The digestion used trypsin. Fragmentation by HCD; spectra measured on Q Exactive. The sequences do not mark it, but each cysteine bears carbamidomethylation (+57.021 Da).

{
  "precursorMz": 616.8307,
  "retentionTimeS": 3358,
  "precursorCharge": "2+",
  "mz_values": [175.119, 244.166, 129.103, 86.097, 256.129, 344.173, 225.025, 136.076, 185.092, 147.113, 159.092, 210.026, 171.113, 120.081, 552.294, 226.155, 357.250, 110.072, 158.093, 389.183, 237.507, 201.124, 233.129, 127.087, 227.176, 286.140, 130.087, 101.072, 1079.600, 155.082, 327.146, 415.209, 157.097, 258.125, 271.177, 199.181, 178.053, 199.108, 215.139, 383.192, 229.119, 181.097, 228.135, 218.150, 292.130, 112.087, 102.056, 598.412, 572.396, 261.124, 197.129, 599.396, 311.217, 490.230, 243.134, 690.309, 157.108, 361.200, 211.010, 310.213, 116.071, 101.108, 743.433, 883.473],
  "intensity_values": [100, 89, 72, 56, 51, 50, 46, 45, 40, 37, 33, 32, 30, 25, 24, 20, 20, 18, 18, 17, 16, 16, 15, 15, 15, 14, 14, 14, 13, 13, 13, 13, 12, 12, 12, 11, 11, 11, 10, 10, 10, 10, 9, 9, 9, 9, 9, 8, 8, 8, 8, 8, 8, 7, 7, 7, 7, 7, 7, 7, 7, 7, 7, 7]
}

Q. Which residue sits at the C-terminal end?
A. Lysine (K)

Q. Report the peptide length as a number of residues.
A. Number of residues: 11.

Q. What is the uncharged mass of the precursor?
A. 1231.647 Da, obtained as 2 × (m/z − 1.00728).

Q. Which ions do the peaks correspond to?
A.
- y1 +K, 147.11
- y2 +P, 244.17
- y7, 743.43
- b2 +TP, 199.11
- b4 +YQ, 490.23
- b6 +AE, 690.31
- y1-H2O, 129.10
- y1-NH3, 130.09
- y2-H2O, 226.16
- b2-H2O, 181.10
- a2, 171.11
- PYQ internal, 389.18
- immonium Q, 101.07
- immonium K, 101.11
- immonium E, 102.06
- immonium Y, 136.08

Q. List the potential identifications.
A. TPYQAEVTVPK (confident)

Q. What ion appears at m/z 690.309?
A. The m/z 690.309 peak is b6, meaning the first 6 residues (TPYQAE), charge 1+.

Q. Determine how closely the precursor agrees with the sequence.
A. The m/z calculates to 616.8297, so the error is +1.6 ppm.

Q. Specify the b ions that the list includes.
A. b2, b4 and b6.

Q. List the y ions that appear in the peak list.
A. y1, y2 and y7.